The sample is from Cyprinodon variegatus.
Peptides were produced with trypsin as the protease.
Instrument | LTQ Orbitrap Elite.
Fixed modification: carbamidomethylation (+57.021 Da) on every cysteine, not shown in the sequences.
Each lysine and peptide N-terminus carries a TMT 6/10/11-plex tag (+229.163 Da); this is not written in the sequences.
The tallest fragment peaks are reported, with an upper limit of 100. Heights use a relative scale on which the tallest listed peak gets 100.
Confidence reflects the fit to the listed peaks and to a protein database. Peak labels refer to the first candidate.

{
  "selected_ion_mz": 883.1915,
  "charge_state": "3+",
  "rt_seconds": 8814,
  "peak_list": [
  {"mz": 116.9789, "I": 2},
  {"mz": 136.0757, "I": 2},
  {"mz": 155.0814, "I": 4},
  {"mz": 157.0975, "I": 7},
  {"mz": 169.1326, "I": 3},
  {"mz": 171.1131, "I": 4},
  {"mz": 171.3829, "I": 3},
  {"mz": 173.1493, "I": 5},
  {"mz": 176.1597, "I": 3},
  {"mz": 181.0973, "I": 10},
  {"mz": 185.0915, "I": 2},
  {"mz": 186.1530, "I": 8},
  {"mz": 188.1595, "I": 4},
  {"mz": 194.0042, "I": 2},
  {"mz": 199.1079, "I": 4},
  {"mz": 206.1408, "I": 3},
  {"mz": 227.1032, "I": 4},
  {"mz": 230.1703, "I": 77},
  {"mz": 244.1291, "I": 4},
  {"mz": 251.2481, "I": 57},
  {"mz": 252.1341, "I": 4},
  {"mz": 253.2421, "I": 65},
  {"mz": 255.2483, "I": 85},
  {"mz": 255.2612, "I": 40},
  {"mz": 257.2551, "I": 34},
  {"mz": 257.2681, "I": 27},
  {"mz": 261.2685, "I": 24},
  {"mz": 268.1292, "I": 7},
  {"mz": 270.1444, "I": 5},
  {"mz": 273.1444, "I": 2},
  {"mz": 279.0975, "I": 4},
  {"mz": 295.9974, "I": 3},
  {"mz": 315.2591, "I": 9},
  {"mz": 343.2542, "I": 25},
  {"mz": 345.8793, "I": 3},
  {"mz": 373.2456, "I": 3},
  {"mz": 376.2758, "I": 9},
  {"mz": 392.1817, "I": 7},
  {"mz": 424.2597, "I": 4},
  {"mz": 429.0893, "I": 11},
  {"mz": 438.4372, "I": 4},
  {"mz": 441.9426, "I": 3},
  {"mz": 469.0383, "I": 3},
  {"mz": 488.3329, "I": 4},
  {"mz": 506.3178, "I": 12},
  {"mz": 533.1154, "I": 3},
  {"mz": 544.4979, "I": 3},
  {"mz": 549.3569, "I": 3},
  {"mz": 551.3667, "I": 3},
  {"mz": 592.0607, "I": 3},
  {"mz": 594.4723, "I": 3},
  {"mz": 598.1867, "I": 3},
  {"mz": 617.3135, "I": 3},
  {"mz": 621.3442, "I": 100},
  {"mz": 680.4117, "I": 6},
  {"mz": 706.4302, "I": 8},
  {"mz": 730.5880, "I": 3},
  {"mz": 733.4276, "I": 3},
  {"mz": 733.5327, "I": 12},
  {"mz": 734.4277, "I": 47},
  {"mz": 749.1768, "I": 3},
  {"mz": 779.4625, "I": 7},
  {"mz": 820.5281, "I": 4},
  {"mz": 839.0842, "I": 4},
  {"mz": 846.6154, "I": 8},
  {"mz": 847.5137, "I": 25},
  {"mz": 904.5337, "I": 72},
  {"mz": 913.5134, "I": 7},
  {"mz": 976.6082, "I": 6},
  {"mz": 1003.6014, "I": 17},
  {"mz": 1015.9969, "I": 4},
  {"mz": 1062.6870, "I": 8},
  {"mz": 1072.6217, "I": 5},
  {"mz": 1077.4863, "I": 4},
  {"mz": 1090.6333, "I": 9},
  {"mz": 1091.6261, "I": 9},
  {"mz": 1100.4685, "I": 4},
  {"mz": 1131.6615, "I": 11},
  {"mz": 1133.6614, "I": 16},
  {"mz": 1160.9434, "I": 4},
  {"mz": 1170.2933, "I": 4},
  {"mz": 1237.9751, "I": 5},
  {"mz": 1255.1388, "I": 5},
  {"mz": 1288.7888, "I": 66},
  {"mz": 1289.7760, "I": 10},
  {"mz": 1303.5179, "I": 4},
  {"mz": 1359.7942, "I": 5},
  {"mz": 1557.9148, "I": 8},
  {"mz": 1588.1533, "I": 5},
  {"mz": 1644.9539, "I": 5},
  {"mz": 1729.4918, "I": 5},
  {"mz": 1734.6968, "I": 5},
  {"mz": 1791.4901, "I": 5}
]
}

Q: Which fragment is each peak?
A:
  376.2758 y1
  733.5327 y2
  846.6154 y3
  488.3329 y4^2
  1062.6870 y5
  1288.7888 y7
  680.4117 y8^2
  1557.9148 y10
  779.4625 y10^2
  1644.9539 y11
  343.2542 b1
  506.3178 b2
  621.3442 b3
  734.4277 b4
  847.5137 b5
  904.5337 b6
  1003.6014 b7
  1090.6333 b8
  1072.6217 b8-H2O
  315.2591 a1
  706.4302 a4
  244.1291 int. GVS
  252.1341 int. PTA-H2O
  270.1444 int. PTA
  392.1817 int. YDI
  913.5134 int. PESELK
  136.0757 Imm-Y
  230.1703 cleaved tag

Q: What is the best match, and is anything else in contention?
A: LYDILGVSPTAPESELKK
Est. probability: 0.99

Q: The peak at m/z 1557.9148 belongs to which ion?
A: The peak at m/z 1557.9148 comes from y10, that is, the last 10 residues (PTAPESELKK), charge 1+.